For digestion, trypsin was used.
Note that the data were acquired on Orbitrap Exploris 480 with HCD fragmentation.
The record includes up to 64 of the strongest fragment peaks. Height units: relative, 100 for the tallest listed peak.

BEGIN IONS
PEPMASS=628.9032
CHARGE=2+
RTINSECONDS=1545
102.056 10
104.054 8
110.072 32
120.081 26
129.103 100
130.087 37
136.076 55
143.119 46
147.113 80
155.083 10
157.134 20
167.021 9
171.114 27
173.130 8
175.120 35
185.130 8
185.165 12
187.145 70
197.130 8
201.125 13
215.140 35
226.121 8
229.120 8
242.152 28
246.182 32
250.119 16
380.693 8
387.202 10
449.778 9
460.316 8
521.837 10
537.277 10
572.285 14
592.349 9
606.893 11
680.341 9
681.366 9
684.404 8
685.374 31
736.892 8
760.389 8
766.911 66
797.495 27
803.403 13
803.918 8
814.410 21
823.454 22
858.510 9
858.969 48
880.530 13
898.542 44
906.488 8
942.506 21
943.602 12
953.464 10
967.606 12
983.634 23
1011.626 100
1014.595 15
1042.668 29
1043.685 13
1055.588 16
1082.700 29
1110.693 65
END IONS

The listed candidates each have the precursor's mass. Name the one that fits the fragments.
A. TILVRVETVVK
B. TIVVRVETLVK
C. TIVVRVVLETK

B, sequence TIVVRVETLVK. Matched b and y ions stand at 7 for A, 12 for B and 6 for C.

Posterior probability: 99%
Peak assignments:
ion	m/z
imm E	102.056
y(1)-H2O	129.103
y(1)-NH3	130.087
y(1)	147.113
a(2)	187.145
b(2)-H2O	197.130
b(2)	215.140
y(2)	246.182
b(8)²⁺	449.778
y(4)	460.316
y(9)²⁺	521.837
b(7)	797.495
b(8)-H2O	880.530
b(8)	898.542
y(8)	943.602
a(9)	983.634
b(9)	1011.626
y(9)	1042.668
a(10)	1082.700
b(10)	1110.693
Apparently also in the isolation window: GIAIYGEKLKELGQPDR/3 at m/z 629.69, with b(2) 171.114, y(1) 175.120, b(3) 242.152, y(3) 387.202, y(5) 572.285, y(7) 814.410, y(8) 942.506, y(9) 1055.588